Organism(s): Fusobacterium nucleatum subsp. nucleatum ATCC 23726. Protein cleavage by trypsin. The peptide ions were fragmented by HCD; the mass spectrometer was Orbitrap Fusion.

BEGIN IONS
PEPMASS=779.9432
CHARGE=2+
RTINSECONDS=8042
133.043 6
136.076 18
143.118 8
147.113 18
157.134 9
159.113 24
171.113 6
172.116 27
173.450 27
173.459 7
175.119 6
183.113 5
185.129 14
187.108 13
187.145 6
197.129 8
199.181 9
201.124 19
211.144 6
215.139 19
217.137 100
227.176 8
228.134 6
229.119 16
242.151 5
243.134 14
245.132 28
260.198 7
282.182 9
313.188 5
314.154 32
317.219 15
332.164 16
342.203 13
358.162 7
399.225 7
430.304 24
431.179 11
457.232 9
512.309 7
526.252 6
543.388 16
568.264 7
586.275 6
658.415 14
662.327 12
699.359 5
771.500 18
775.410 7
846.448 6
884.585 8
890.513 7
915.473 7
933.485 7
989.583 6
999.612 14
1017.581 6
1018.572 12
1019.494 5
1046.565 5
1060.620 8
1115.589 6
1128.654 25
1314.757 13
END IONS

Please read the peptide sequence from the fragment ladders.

Precursor m/z 779.9432, charge 2+, neutral mass 1557.872 Da.

y series, read from the C-terminus, starting from water plus a proton (19.018):
y1 147.113: +128.095 = K
y2 260.198: +113.085 = L/I
y3 317.219: +57.021 = G
y4 430.304: +113.085 = L/I
y5 543.388: +113.084 = L/I
y6 658.415: +115.027 = D
y7 771.500: +113.085 = L/I
y8 884.585: +113.085 = L/I
y9 999.612: +115.027 = D
y10 1128.654: +129.042 = E
y12 1314.757: +186.103 = a gap that could be S + V
From the last y ion up to MH+: 244.12 = a gap that could be F + P, or L/I + M

b ladder (N-terminus first), start = proton (1.007):
b2 245.132: +244.125 = a gap that could be F + P, or L/I + M
b3 332.164: +87.032 = S

Across the two ladders, b 332.164 to the complement of y 1128.654: 99.07 = V

From these steps alone: [244.125]SVEDLLDLLGLK. Read L as L or I.

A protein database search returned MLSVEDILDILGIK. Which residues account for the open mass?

ML accounts for the 244.125 gap (calc. 244.125).
Its calculated mass is 1557.869 Da, and the precursor gives 1557.872.

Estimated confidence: 0.99
Assignments: internal-LG-28 (143.118) | y_1 (147.113) | internal-SV-28 (159.113) | internal-LG (171.113) | internal-LS-18 (183.113) | internal-SV (187.108) | internal-IL-28 (199.181) | internal-LS (201.124) | a_2 (217.137) | internal-IL (227.176) | internal-VE (229.119) | b_2 (245.132) | y_2 (260.198) | b_3-18 (314.154) | y_3 (317.219) | b_3 (332.164) | internal-DIL (342.203) | internal-EDI (358.162) | internal-DILG (399.225) | y_4 (430.304) | internal-SVED (431.179) | internal-VEDI (457.232) | y_5 (543.388) | y_6 (658.415) | y_7 (771.500) | y_8 (884.585) | y_9 (999.612) | y_10 (1128.654) | y_12 (1314.757)